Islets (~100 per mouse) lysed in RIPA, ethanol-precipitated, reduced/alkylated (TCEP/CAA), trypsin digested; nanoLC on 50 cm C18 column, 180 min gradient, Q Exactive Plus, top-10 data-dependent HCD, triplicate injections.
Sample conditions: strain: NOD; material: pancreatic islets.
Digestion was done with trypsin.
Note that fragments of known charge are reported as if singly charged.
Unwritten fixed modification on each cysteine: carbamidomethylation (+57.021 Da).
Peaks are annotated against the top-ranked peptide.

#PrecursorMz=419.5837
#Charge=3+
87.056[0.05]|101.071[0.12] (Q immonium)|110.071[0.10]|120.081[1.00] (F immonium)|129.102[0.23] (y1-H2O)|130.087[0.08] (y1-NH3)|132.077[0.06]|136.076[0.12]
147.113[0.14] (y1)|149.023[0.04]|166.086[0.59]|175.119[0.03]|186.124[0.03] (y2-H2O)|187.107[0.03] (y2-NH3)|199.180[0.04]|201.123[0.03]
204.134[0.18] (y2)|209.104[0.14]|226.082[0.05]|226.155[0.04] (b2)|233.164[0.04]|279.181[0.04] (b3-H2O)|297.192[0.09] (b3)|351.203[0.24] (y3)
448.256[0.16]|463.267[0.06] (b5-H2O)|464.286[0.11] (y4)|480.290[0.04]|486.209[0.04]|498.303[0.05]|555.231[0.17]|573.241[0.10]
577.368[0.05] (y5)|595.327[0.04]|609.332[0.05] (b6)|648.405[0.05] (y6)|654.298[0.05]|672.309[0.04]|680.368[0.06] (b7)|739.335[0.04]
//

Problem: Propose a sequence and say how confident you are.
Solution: KPAPSQALLFGK
Assignment confidence: near certain

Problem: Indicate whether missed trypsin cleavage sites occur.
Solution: Missed sites: 0.

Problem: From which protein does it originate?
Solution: Branched-chain-amino-acid aminotransferase, mitochondrial (Bcat2, O35855), residues 48 to 59; the same sequence is also encoded elsewhere (other genes: 1).

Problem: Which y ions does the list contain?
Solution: y1, y2, y3, y4, y5 and y6.

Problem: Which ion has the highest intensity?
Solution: m/z 120.081 is due to F immonium, that is, the immonium ion of phenylalanine.